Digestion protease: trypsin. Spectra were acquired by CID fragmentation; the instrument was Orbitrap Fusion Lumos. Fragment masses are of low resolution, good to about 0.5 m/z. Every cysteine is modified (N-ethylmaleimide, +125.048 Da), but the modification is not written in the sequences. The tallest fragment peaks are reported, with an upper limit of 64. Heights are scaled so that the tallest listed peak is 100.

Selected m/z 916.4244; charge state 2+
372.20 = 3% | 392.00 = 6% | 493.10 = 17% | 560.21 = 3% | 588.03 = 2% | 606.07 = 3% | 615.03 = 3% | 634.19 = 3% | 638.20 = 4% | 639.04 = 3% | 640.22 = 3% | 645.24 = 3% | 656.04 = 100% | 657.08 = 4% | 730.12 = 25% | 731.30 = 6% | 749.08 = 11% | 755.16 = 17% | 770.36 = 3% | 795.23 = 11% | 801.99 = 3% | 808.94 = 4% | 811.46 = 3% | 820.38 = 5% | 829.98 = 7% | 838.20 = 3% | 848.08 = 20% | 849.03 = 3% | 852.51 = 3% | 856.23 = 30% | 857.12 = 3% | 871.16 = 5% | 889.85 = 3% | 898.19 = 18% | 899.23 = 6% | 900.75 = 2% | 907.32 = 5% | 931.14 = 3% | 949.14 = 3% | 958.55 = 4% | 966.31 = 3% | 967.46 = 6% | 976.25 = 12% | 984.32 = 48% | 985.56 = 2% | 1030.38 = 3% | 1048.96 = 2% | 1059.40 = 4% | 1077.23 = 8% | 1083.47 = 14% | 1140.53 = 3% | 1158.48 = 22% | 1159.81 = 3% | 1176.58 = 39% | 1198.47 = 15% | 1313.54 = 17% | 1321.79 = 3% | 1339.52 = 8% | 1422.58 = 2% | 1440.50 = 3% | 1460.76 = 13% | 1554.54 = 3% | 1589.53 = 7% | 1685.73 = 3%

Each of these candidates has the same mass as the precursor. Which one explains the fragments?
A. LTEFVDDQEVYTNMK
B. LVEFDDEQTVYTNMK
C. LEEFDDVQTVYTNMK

Result: C, LEEFDDVQTVYTNMK. The number of matched b and y ions is 12 for A, 15 for B and 24 for C.

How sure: 0.99
Ion assignments:
656.04,y5
984.32,y8
1176.58,b10
856.23,y7
1158.48,b10-H2O
848.08,b7
493.10,y4
1313.54,y11
755.16,y6
1198.47,y10
1083.47,y9
1460.76,y12
976.25,b8
749.08,b6
795.23,y13++
1077.23,b9
1339.52,b11
1589.53,y13
392.00,y3
907.32,precursor-H2O++
657.08,y5 isotope
638.20,y5-H2O
1059.40,b9-H2O
849.03,b7 isotope
966.31,y8-H2O
634.19,b5
838.20,y7-H2O
1554.54,b13
857.12,y7 isotope
1685.73,b14
606.07,a5
372.20,b3
1440.50,b12
1422.58,b12-H2O